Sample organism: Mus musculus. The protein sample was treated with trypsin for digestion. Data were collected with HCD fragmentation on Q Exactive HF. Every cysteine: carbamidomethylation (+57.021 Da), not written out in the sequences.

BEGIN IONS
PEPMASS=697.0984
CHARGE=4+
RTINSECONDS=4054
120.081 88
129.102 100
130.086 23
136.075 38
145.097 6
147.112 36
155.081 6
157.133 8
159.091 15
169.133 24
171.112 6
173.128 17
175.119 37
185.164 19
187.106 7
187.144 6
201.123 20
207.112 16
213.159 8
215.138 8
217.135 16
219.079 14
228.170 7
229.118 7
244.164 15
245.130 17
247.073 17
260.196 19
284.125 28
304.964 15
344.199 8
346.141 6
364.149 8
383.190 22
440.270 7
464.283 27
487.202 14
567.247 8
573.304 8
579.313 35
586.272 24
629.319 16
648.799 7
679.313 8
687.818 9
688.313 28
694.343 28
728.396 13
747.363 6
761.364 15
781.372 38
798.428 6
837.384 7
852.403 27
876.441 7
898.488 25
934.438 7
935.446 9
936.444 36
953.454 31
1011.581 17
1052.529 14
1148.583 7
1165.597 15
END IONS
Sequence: VKDMVSFEVPDHHVLVTASN[+0.9840]DGFIK
Estimated confidence: very high
Next best: none
PTMs: deamidation on N20
Formula: C125H193N31O39S
Monoisotopic mass: 2784.3793 Da
Share of listed intensity explained: 52%
Bond coverage: 14 of 24
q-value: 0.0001
Precursor neutral mass: 2784.364 Da
Order taken from the database: V1-K2, D3-V5, S6-E8, V9-H13, G22-F23
Peak annotations:
- immonium F, 120.081
- y1-H2O+, 129.102
- y1-NH3+, 130.086
- y1+, 147.112
- b2+, 228.170
- y2+, 260.196
- int(DMV), 346.141
- int(SFE), 364.149
- y4+, 464.283
- int(PDHH), 487.202
- b5+, 573.304
- y5+, 579.313
- int(PDHHV), 586.272
- y6+, 694.343
- b13++, 761.364
- y7+, 781.372
- y8+, 852.403
- y9-H2O+, 935.446
- b8+, 936.444
- y9+, 953.454
- y10+, 1052.529
- y11-NH3+, 1148.583
- y11+, 1165.597